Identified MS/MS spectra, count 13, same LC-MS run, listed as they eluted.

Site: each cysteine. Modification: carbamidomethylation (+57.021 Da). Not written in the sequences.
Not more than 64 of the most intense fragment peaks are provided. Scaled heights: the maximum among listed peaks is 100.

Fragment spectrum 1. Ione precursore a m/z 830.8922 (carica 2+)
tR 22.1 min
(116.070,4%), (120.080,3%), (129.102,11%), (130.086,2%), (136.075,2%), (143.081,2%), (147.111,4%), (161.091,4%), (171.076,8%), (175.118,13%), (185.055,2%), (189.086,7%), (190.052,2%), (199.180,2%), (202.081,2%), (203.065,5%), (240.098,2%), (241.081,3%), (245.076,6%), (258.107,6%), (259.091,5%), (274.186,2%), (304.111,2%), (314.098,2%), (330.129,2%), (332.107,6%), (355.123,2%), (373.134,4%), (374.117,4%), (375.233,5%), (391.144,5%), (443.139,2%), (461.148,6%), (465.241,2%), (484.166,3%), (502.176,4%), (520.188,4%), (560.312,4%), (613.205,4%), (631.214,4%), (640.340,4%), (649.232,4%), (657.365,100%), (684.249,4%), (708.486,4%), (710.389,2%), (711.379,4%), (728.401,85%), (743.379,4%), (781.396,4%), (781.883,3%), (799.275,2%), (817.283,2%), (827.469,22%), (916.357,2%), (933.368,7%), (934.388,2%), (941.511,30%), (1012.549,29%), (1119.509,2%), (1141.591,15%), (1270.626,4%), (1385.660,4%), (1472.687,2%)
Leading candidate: STSDEEANVAPGQTVR
Conf.: 99%
Explained peaks:
ion	m/z
a_2	161.09
b_2-18	171.08
y_1	175.12
int SD-18	185.06
b_2	189.09
int SD	203.07
int EE-18	241.08
int DE	245.08
b_3-18	258.11
int EE	259.09
y_2	274.19
int TSD	304.11
int SDE-18	314.10
int EEA	330.13
int SDE	332.11
b_4-18	373.13
int DEE	374.12
y_3	375.23
b_4	391.14
int SDEE	461.15
b_5-18	502.18
b_5	520.19
y_5	560.31
b_6-18	631.21
y_6-17	640.34
b_6	649.23
y_6	657.37
y_7-18	710.39
y_7-17	711.38
y_7	728.40
b_8-17	817.28
y_8	827.47
b_9-17	916.36
b_9	933.37
y_9	941.51
y_10	1012.55
y_11	1141.59
y_12	1270.63
y_13	1385.66
y_14	1472.69

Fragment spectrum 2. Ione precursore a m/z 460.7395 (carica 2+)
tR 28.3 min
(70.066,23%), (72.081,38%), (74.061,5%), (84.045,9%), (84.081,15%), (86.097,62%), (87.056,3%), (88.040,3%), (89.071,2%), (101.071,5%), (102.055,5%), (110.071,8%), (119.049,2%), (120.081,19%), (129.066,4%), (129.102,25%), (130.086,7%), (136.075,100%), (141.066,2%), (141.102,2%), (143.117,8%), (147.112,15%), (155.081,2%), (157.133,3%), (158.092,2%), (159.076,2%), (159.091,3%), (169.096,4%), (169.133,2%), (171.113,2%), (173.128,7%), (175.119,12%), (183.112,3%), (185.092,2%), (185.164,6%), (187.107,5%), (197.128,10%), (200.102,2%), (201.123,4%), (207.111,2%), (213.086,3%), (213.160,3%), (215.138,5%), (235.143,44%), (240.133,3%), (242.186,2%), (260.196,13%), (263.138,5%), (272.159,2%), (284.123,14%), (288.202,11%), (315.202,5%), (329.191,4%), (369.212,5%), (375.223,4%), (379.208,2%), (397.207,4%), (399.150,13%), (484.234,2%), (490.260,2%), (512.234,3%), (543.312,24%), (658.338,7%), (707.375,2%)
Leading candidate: YVDPADIK
Conf.: 99%
Explained peaks:
ion	m/z
immonium P	70.07
immonium V	72.08
immonium K-17	84.08
immonium L/I	86.10
immonium D	88.04
y_1-18	129.10
y_1-17	130.09
immonium Y	136.08
int PA-28	141.10
y_1	147.11
int PA	169.10
int DP-28	185.09
int DP	213.09
a_2	235.14
y_2-18	242.19
y_2	260.20
b_2	263.14
y_5^2+	272.16
int DPA	284.12
y_3	375.22
y_7^2+	379.21
int PADI	397.21
int DPAD	399.15
y_5	543.31
y_6	658.34

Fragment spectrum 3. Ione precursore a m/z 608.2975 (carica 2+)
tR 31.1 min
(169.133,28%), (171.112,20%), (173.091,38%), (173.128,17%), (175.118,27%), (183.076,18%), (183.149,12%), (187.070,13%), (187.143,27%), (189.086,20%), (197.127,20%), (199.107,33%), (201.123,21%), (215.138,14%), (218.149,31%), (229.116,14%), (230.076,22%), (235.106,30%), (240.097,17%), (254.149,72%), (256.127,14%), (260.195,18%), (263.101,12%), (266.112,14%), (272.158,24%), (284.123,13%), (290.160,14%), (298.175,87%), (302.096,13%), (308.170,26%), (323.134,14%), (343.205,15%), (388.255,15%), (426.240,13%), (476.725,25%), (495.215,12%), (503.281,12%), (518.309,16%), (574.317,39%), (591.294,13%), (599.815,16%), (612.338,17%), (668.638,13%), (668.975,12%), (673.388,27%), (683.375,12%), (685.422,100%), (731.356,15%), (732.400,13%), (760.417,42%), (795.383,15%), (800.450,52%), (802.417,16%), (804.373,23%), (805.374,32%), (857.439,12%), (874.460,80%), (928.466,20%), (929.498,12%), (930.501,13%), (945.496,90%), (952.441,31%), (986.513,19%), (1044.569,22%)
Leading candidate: GGDGEDPTQVLK
Conf.: 90%
Explained peaks:
ion	m/z
b_3	230.08
y_2	260.20
y_6	685.42
y_7	800.45
y_8	929.50
y_8 iso1	930.50
y_9	986.51

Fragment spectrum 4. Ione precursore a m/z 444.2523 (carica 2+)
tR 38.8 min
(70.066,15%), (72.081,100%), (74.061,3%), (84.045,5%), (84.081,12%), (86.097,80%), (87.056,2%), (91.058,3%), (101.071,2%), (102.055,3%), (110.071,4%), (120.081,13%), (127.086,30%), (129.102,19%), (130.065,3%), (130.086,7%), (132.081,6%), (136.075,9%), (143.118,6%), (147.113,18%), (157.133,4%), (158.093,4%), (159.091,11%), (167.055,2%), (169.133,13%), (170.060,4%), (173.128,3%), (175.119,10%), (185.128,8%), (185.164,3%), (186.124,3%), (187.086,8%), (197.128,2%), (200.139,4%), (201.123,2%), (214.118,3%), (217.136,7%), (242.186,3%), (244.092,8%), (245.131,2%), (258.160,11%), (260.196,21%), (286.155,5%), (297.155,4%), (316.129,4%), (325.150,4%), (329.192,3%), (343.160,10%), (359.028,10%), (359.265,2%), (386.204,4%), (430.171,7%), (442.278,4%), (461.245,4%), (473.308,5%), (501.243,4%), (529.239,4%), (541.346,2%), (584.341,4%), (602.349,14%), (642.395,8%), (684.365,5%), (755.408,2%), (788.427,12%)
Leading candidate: VWENVLK
Conf.: 99%
Explained peaks:
ion	m/z
immonium V	72.08
immonium E-18	84.05
immonium K-17	84.08
immonium L/I	86.10
immonium N	87.06
immonium E	102.06
y_1-18	129.10
y_1-17	130.09
y_1	147.11
immonium W	159.09
int NV-28	186.12
int NV	214.12
y_2-18	242.19
int EN	244.09
a_2	258.16
y_2	260.20
b_2	286.16
int WE	316.13
int ENV-18	325.15
int ENV	343.16
y_3	359.27
y_6-17^2+	386.20
int WEN	430.17
y_4	473.31
a_4	501.24
b_4	529.24
y_5-18	584.34
y_5	602.35
y_6	788.43

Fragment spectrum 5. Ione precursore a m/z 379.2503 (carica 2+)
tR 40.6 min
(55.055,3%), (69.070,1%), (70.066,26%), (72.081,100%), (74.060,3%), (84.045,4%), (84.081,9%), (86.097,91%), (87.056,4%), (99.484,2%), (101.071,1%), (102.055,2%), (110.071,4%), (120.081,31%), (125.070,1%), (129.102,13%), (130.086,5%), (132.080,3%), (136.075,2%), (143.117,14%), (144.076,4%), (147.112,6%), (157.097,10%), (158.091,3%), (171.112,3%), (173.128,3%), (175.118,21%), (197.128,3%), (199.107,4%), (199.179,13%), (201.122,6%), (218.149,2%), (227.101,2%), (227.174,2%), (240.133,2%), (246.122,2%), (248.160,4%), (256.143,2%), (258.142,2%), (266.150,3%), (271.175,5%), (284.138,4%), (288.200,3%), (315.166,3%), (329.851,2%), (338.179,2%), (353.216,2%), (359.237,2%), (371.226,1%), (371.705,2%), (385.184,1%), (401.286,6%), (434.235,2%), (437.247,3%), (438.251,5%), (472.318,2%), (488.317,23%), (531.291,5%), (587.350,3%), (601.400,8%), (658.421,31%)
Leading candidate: VGLSLIR
Conf.: 98%
Explained peaks:
ion	m/z
immonium V	72.08
immonium L/I	86.10
a_2	129.10
int GL-28	143.12
b_2	157.10
y_1-17	158.09
int GL	171.11
int LS-28	173.13
y_1	175.12
int LI-28	199.18
int LS	201.12
int LI	227.17
int GLS-18	240.13
int GLS	258.14
y_2-17	271.18
y_2	288.20
int GLSL	371.23
y_3	401.29
y_4	488.32
y_5	601.40
y_6	658.42

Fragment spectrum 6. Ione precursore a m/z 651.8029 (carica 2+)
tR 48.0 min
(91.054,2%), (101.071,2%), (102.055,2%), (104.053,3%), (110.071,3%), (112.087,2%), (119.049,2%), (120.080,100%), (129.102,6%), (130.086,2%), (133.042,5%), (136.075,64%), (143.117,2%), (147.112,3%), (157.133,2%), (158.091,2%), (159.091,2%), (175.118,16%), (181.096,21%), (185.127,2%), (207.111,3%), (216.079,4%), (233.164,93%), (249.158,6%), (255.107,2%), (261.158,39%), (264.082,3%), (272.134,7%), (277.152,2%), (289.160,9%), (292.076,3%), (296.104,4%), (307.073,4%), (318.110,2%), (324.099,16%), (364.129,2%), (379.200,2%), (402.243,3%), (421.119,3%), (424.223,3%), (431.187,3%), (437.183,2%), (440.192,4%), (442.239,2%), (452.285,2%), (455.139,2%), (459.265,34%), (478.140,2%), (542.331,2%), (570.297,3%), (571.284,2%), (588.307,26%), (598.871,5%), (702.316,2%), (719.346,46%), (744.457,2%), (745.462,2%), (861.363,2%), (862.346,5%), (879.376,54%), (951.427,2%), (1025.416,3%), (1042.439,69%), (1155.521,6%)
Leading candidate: FLYCMEGINR
Conf.: 99%
Explained peaks:
ion	m/z
immonium E	102.06
immonium M	104.05
immonium R-17	112.09
immonium F	120.08
immonium C(cam)	133.04
immonium Y	136.08
y_1-17	158.09
y_1	175.12
a_2	233.16
int LY-28	249.16
b_2	261.16
int CM-28	264.08
y_2-17	272.13
int LY	277.15
y_2	289.16
int CM	292.08
int YC-28	296.10
int MEG	318.11
int YC	324.10
y_3	402.24
int CME	421.12
b_3	424.22
y_7-18^2+	431.19
int LYC	437.18
y_7^2+	440.19
y_4-17	442.24
int YCM	455.14
y_4	459.27
int CMEG	478.14
y_5-18	570.30
y_5-17	571.28
y_5	588.31
y_6-17	702.32
y_6	719.35
y_7-18	861.36
y_7-17	862.35
y_7	879.38
y_8-17	1025.42
y_8	1042.44
y_9	1155.52

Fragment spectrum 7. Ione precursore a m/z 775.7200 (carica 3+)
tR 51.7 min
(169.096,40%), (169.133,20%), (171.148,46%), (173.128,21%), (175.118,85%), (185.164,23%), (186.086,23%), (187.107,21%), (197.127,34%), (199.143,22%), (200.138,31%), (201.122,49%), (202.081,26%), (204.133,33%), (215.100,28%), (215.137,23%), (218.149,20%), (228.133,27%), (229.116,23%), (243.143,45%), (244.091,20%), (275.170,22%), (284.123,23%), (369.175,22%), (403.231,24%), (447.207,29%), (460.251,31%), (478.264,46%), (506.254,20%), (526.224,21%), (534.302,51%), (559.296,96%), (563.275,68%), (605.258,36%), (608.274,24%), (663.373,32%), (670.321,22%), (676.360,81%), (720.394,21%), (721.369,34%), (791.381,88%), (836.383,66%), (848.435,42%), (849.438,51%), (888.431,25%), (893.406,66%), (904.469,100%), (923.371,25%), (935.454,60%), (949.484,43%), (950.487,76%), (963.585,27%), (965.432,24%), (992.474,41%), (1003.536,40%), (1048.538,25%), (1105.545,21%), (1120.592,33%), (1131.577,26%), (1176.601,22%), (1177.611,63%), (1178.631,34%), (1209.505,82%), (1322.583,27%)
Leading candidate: SAQGSGHPTAAEDIVLDIGETTR
Conf.: 90%
Explained peaks:
ion	m/z
y_1	175.12
int GSG	202.08
y_4	506.25
y_5	563.28
b_13^2+	605.26
y_6	676.36
y_7	791.38
y_8	904.47
b_11	965.43
y_9	1003.54
b_13	1209.51
b_14	1322.58

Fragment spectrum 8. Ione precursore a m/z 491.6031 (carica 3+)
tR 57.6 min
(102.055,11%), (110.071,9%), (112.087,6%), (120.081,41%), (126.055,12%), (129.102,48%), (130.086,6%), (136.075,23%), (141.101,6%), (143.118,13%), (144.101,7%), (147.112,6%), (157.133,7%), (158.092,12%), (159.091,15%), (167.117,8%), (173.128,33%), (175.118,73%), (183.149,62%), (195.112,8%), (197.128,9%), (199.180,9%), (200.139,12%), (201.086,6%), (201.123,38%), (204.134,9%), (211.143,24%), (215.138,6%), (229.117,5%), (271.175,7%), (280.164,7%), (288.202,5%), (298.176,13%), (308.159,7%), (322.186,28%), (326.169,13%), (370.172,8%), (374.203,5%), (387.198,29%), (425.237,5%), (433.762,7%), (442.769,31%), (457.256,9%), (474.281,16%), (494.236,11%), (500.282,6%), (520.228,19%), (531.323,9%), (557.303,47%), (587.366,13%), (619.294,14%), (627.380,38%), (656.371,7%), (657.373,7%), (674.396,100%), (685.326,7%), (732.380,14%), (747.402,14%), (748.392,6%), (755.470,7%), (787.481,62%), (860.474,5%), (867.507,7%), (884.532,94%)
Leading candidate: SLLEQVALVCQGR
Conf.: 90%
Explained peaks:
ion	m/z
immonium E	102.06
immonium R-17	112.09
y_1-17	158.09
a_2	173.13
y_1	175.12
b_2	201.12
y_10^3+	387.20
b_4-18	425.24
y_4	520.23
y_5	619.29
y_6	732.38

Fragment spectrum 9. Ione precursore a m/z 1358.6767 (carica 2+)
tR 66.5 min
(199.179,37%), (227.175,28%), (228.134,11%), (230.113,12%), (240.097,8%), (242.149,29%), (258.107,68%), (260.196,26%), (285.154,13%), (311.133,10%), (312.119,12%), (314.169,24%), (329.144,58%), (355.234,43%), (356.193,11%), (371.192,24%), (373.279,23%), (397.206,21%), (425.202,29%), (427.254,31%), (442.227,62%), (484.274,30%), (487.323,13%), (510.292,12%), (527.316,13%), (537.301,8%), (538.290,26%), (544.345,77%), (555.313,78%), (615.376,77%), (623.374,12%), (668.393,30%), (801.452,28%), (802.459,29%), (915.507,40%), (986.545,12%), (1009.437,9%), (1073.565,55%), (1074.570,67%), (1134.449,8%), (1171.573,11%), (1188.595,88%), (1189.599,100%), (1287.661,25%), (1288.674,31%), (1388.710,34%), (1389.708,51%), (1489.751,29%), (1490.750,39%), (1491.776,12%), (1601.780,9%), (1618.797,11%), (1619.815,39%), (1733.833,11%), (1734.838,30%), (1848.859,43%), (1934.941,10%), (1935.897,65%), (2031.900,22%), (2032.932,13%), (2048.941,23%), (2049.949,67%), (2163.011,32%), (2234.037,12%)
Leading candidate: LLQEALNSNDETTVDSANWAGNLIK
Conf.: 99%
Explained peaks:
ion	m/z
a_2	199.18
b_2	227.18
int LN	228.13
int QE-28	230.11
int QE-18	240.10
int LQ	242.15
int QE	258.11
y_2	260.20
int GNL	285.15
int QEA-18	311.13
int EAL	314.17
int QEA	329.14
b_3	355.23
int AGNL	356.19
int LQE	371.19
y_3	373.28
int LQEA	442.23
b_4	484.27
y_4	487.32
y_5-17	527.32
b_5-18	537.30
b_5-17	538.29
y_5	544.35
b_5	555.31
y_6	615.38
b_6	668.39
y_7	801.45
y_7 iso1	802.46
y_8	915.51
y_9	986.55
y_10	1073.57
y_10 iso1	1074.57
y_11-17	1171.57
y_11	1188.60
y_11 iso1	1189.60
y_12	1287.66
y_12 iso1	1288.67
y_13	1388.71
y_13 iso1	1389.71
y_14	1489.75
y_14 iso1	1490.75
y_15-17	1601.78
y_15	1618.80
y_16	1733.83
y_18	1934.94
y_19-17	2031.90
y_19	2048.94

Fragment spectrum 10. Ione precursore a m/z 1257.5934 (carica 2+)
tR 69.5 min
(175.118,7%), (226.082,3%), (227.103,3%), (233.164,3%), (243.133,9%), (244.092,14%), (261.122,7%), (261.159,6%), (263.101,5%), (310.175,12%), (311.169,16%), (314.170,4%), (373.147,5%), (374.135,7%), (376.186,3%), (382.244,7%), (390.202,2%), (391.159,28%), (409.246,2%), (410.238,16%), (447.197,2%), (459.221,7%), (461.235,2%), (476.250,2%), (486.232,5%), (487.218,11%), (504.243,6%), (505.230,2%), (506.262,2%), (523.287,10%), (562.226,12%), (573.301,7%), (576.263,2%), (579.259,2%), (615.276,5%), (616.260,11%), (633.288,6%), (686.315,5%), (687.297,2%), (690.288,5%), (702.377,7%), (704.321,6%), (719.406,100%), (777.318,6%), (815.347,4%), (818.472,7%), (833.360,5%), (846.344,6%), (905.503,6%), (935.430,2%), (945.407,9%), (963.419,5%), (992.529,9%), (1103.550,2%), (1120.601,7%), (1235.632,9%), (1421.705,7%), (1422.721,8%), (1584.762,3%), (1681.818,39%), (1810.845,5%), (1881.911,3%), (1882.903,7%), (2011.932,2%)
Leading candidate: QDFLEAEPYWDQSSVPVNVYK
Conf.: 99%
Explained peaks:
ion	m/z
b_2-18	226.08
int EP	227.10
int FL-28	233.16
int LE	243.13
b_2	244.09
int PY	261.12
int FL	261.16
int DF	263.10
y_2	310.18
int PVN	311.17
int LEA	314.17
b_3-18	373.15
b_3-17	374.14
int DFL	376.19
int FLE	390.20
b_3	391.16
y_3	409.25
int VPVN	410.24
int FLEA	461.24
a_4	476.25
b_4-18	486.23
b_4-17	487.22
b_4	504.24
int DFLE	505.23
y_4-17	506.26
y_4	523.29
int PYWD	562.23
int PVNVY	573.30
b_5-18	615.28
b_5-17	616.26
b_5	633.29
b_6-18	686.32
b_6-17	687.30
int PYWDQ	690.29
y_6-17	702.38
b_6	704.32
y_6	719.41
int PYWDQS	777.32
b_7-18	815.35
y_7	818.47
b_7	833.36
y_8	905.50
y_9	992.53
y_10	1120.60
y_11	1235.63
y_12	1421.71
y_13	1584.76
y_14	1681.82
y_15	1810.85
y_16	1881.91

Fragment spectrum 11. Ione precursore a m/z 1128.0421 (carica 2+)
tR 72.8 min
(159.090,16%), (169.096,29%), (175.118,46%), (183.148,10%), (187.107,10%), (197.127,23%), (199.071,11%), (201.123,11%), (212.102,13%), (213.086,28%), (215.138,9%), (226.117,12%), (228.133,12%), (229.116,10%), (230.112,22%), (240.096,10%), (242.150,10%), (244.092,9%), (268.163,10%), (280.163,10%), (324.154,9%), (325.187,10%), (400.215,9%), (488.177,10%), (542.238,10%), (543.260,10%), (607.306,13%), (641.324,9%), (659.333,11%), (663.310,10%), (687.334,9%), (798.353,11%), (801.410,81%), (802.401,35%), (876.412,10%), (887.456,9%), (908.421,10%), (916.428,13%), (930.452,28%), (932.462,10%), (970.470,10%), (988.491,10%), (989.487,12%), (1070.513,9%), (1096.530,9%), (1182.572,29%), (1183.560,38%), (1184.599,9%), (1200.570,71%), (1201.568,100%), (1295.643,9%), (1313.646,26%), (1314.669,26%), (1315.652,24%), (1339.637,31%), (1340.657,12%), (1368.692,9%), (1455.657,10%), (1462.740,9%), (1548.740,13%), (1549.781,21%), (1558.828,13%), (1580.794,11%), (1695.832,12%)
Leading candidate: APFPDM(ox)GAIYFLDPNADSVAK
Conf.: 90%
Explained peaks:
ion	m/z
b_2	169.10
y_2-17	201.12
y_7-17	687.33
y_8	801.41
b_9	916.43
y_18^2+	970.47
b_12	1339.64
y_15	1580.79

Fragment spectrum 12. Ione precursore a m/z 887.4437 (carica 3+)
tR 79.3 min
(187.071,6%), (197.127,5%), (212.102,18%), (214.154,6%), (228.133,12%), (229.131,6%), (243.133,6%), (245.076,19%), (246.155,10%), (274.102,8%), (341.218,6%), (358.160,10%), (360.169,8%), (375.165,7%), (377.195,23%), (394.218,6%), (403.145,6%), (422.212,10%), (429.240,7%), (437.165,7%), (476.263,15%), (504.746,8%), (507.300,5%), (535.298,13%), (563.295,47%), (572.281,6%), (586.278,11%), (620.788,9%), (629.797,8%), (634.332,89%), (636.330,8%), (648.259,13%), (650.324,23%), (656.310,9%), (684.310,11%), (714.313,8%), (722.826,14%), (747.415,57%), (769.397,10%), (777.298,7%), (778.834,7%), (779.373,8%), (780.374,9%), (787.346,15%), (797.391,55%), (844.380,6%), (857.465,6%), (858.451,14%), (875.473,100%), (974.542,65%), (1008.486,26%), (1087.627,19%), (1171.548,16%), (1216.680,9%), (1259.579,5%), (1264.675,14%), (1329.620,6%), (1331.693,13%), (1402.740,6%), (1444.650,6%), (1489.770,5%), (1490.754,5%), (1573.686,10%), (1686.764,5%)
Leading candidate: IGNHIDFPNYSADELVQIASVMAR
Conf.: 99%
Explained peaks:
ion	m/z
int AD	187.07
int PN	212.10
int VQ	228.13
y_2-17	229.13
int EL	243.13
int DE	245.08
y_2	246.16
int SAD	274.10
int LVQ	341.22
int DEL	358.16
y_3-17	360.17
int PNY	375.17
y_3	377.20
a_4	394.22
int SADE	403.15
b_4	422.21
y_8-18^2+	429.24
int YSAD	437.17
y_4	476.26
b_9^2+	504.75
a_5	507.30
b_5	535.30
y_5	563.30
b_10^2+	586.28
b_11-18^2+	620.79
b_11^2+	629.80
y_6	634.33
int PNYSAD	648.26
b_6	650.32
b_12-18^2+	656.31
b_13-17^2+	714.31
b_13^2+	722.83
y_7	747.42
a_7	769.40
b_14-17^2+	778.83
b_14^2+	787.35
b_7	797.39
y_8-18	857.47
y_8-17	858.45
y_8	875.47
y_9	974.54
b_9	1008.49
y_10	1087.63
b_10	1171.55
b_12	1329.62
y_12	1331.69
y_13	1402.74
b_13	1444.65
y_14	1489.77
b_14	1573.69
b_15	1686.76

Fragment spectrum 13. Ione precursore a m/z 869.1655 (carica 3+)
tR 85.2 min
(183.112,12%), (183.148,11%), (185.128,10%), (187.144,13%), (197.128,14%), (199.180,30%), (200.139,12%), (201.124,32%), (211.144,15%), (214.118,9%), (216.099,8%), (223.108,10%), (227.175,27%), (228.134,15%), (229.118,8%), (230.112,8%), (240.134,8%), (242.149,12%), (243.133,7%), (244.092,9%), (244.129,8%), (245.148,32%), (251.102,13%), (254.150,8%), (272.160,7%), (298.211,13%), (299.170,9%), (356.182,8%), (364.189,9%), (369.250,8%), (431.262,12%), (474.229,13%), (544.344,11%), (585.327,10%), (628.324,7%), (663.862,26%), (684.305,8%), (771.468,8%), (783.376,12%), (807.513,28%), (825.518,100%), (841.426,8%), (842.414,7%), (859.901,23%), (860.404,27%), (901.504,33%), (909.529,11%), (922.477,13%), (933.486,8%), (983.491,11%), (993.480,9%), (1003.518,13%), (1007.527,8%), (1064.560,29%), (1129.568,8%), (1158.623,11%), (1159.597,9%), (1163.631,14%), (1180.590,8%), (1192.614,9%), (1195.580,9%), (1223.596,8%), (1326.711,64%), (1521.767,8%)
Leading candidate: LLALAGGLAELSGIPACNLQVLGQVK
Conf.: 90%
Explained peaks:
ion	m/z
a_2	199.18
b_2	227.18
int GGL	228.13
int LAG	242.15
b_3	298.21
int LGQ	299.17
int LALA	369.25
y_4	431.26
y_5	544.34
y_12^2+	663.86
y_7	771.47
b_10	909.53
y_10	1158.62
y_12	1326.71

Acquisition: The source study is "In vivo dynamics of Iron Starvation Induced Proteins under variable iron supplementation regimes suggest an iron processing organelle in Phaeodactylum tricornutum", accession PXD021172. The sample derives from Phaeodactylum tricornutum. Proteolytic enzyme: trypsin. For these measurements the instrument was Q Exactive Plus.